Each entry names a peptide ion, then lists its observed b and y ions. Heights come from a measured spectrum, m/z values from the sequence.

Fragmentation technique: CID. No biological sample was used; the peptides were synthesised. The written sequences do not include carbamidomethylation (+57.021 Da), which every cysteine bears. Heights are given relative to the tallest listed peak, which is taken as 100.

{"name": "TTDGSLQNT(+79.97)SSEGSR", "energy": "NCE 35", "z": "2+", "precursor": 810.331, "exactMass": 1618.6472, "Mz": [917.336,622.279,535.247,709.283,1158.479,319.172,651.770,703.326,448.215,1302.532,759.807,575.267,623.259,1245.511,579.743,462.183,1417.559,1045.395,523.201,817.369,998.383,1445.543,1358.511,262.151,318.130,803.293,1301.489,459.172,1085.415,1172.447,375.151,402.150], "intensity": [100,97,67,63,57,53,48,45,37,32,26,21,19,19,17,15,14,10,9,9,9,9,8,6,6,6,4,3,3,3,2,2], "ann": ["y8+","y6+","y5+","y13++","y10+","y3+","y12++","b7+","y4+","y12+","y14++","b6+","y11++","y11+","y10++","b5+","y13+","y9+","y9++","b8+","b9+","b14+","b13+","y2+","b3+","y7+","b12+","y8++","b10+","b11+","b4+","y7++"]}

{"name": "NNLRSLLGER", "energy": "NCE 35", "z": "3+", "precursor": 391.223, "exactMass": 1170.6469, "Mz": [361.183,472.288,474.267,415.746,529.309,406.243,237.637,349.701,229.093,342.177,698.394,175.119,249.643,304.162,498.278,499.275,294.179,337.695,434.754,181.095,293.159,585.310,587.351,674.383], "intensity": [100,67,64,35,35,30,21,17,12,11,8,5,5,5,5,4,3,3,3,2,2,2,2,2], "ann": ["y3+","y8++","y4+","y7++","y9++","b7++","y4++","b6++","b2+","b3+","b6+","y1+","b4++","y2+","b4+","b9++","y5++","y6++","b8++","y3++","b5++","b5+","y5+","y6+"]}

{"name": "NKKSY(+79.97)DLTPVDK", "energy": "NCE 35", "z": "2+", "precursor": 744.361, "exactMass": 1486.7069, "Mz": [458.261,1030.449,671.308,816.329,1117.481,672.393,1245.576,687.339,623.292,1341.609,1226.582,559.309,929.413,701.302,262.140,515.728,243.145,613.794,787.420,371.240,564.260,1127.513,361.208,336.700,394.213], "intensity": [100,77,42,40,39,36,36,35,29,23,20,17,16,11,10,10,7,7,6,5,5,5,4,2,1], "ann": ["y4+","y8+","b11++","b6+","y9+","y6+","y10+","y11++","y10++","b11+","b10+","y5+","b7+","b5+","y2+","y8++","b2+","b10++","y7+","b3+","b9++","b9+","y3+","y6++","y7++"]}

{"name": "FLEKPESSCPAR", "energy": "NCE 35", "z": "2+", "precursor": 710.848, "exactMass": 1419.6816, "Mz": [903.399,516.251,261.160,677.304,390.202,580.772,1031.494,637.314,1160.536,590.271,806.346,343.209,452.203,503.239,518.297,744.393,1078.487], "intensity": [100,11,7,7,6,6,6,4,4,3,3,2,2,2,2,1,1], "ann": ["y8+","y9++","b2+","y6+","b3+","y10++","y9+","y11++","y10+","y5+","y7+","y3+","y8++","y4+","b4+","b6+","b9+"]}

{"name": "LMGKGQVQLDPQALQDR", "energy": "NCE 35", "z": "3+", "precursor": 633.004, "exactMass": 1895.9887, "Mz": [414.222,827.437,535.787,826.939,1070.566,602.326,615.328,942.464,531.289,714.397,842.455,421.731,471.736,592.307,683.861,1055.548,418.204,478.273,740.403,528.278,861.946,955.539,730.384,804.432,245.132,290.146,705.870,892.460,430.248,584.313,648.342,798.429,357.702,487.270,734.381], "intensity": [100,100,57,50,45,21,21,18,16,15,15,14,13,13,12,11,10,10,10,8,7,7,6,6,5,4,4,4,3,3,3,3,2,2,1], "ann": ["y7++","y7+","b10++","y15++","b10+","y5+","b6+","y8+","y4+","b7+","b8+","b8++","y8++","y10++","b13++","y9+","y3+","b9++","b14++","y9++","b16++","b9+","y6+","b15++","b2+","y2+","y12++","y16++","b4+","b11++","b12++","y14++","b7++","b5+","y13++"]}

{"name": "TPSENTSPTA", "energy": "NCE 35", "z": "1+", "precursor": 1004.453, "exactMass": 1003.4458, "Mz": [717.305,630.273,915.405,529.225,903.405,806.353,590.278,415.182,719.321,814.358,288.155,375.187,476.235], "intensity": [100,40,38,36,14,12,10,7,7,7,5,5,5], "ann": ["b7+","b6+","b9+","b5+","y9+","y8+","y6+","b4+","y7+","b8+","y3+","y4+","y5+"]}

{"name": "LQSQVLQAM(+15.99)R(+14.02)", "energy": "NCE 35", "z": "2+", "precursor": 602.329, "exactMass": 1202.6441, "Mz": [962.509,648.350,535.266,407.207,556.309,242.150,747.418,336.170,868.489,481.758,545.787,1015.524,669.393,457.241,189.135,875.477,797.452,329.182,374.213,324.679,438.242], "intensity": [100,66,51,35,34,31,31,30,25,24,21,17,16,14,13,13,11,7,5,2,2], "ann": ["y8+","y5+","y4+","y3+","b5+","b2+","y6+","y2+","b8+","y8++","y9++","b9+","b6+","b4+","y1+","y7+","b7+","b3+","y6++","y5++","y7++"]}

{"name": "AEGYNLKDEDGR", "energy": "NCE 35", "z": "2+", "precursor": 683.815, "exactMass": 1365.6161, "Mz": [583.775,1135.490,591.237,719.332,232.140,476.210,946.459,648.299,832.416,891.421,555.265,1166.544,347.167,1020.463,473.733,258.108,510.735,535.215,776.394,421.172,201.087,446.214,568.249,1192.512], "intensity": [100,48,37,36,33,21,21,20,19,15,10,9,8,7,6,4,4,3,3,2,1,1,1,1], "ann": ["y10++","b10+","y5+","y6+","y2+","y4+","y8+","b6+","y7+","b8+","y9++","y10+","y3+","b9+","y8++","b3+","b9++","b5+","b7+","b4+","b2+","b8++","b10++","b11+"]}

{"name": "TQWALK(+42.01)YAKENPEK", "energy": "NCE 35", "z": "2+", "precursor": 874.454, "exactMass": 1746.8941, "Mz": [759.901,1261.679,978.489,1375.700,815.426,1148.595,487.251,1332.716,744.389,373.208,1518.795,616.294,600.314,1004.520,933.483,770.420,416.193,1601.796,666.862,1132.615,631.343,736.880,574.801,688.354,823.930,801.402,276.155,489.748], "intensity": [100,98,87,65,55,55,45,39,34,33,24,21,18,18,15,12,11,8,7,7,6,6,3,3,3,2,1,1], "ann": ["y12++","y10+","y8+","b11+","y7+","y9+","y4+","y11+","y6+","y3+","y12+","y5+","b5+","b8+","b7+","b6+","b3+","b13+","y11++","b9+","y10++","b12++","y9++","b11++","y13++","b13++","y2+","y8++"]}

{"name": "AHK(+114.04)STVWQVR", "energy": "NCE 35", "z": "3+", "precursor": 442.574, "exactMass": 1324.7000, "Mz": [588.325,369.698,294.666,402.246,559.309,738.389,274.187,209.103,462.738,526.767,687.394,320.164,344.200,538.273,639.321,576.301,175.119,394.724,451.241,226.124,627.839], "intensity": [100,58,35,31,22,20,11,9,9,7,7,6,6,5,5,4,3,2,2,1,1], "ann": ["y4+","b6++","y4++","y3+","y8++","b6+","y2+","b2+","b7++","b8++","y5+","b5++","y5++","b4+","b5+","b9++","y1+","y6++","b3+","b3++","y9++"]}

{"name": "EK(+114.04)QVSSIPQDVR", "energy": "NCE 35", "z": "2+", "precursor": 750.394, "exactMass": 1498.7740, "Mz": [614.326,886.463,901.474,727.410,274.187,1128.601,686.347,814.442,451.241,1000.542,372.188,1226.601,599.315,685.873,389.214,500.246,517.273,663.338,1111.574,1325.670,407.725,773.379,983.516,556.291,564.804], "intensity": [100,26,25,18,12,11,10,10,8,8,7,7,5,5,3,3,3,3,3,3,2,2,2,1,1], "ann": ["y5+","b7+","y8+","y6+","y2+","y10+","b5+","y7+","y8++","y9+","b2+","b10+","b4+","y11++","y3+","b3+","y4+","b11++","b9+","b11+","y7++","b6+","b8+","b9++","y10++"]}

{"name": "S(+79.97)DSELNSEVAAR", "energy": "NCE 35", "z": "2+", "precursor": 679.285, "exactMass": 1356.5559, "Mz": [746.379,632.336,317.193,416.262,859.463,545.304,246.156,726.234,612.191,499.107,1041.377,1183.451,595.786,813.266,988.506,1112.414,942.309,370.065,373.693,283.033,430.235,494.757], "intensity": [100,75,71,50,38,30,22,21,17,15,15,13,9,9,9,9,7,5,5,4,4,2], "ann": ["y7+","y6+","y3+","y4+","y8+","y5+","y2+","b6+","b5+","b4+","b9+","b11+","y11++","b7+","y9+","b10+","b8+","b3+","y7++","b2+","y8++","y9++"]}

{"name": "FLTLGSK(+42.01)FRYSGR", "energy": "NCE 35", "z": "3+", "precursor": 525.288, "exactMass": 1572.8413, "Mz": [657.352,550.286,606.828,261.160,362.207,475.292,393.206,713.894,478.259,482.236,546.814,521.775,638.337,789.451], "intensity": [100,53,22,16,6,4,3,3,2,2,2,1,1,1], "ann": ["y11++","y9++","y10++","b2+","b3+","b4+","y6++","y12++","y7++","y4+","b9++","y8++","y5+","b7+"]}

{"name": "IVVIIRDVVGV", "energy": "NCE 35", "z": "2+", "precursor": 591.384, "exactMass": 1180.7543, "Mz": [504.334,1007.661,908.593,969.609,532.845,757.457,454.800,870.541,538.396,644.373,534.842,274.176,213.160,425.312,694.497,312.228,485.308,488.271,175.108,1064.683,809.524,405.266,435.774,347.752,373.245,1068.678], "intensity": [100,86,69,49,40,31,30,25,19,19,18,17,15,14,14,12,10,10,9,8,4,3,3,1,1,1], "ann": ["b9++","b9+","b8+","y9+","b10++","y7+","b8++","y8+","b5+","y6+","y10++","y3+","b2+","b4+","b6+","b3+","y9++","y5+","y2+","b10+","b7+","b7++","y8++","b6++","y4+","y10+"]}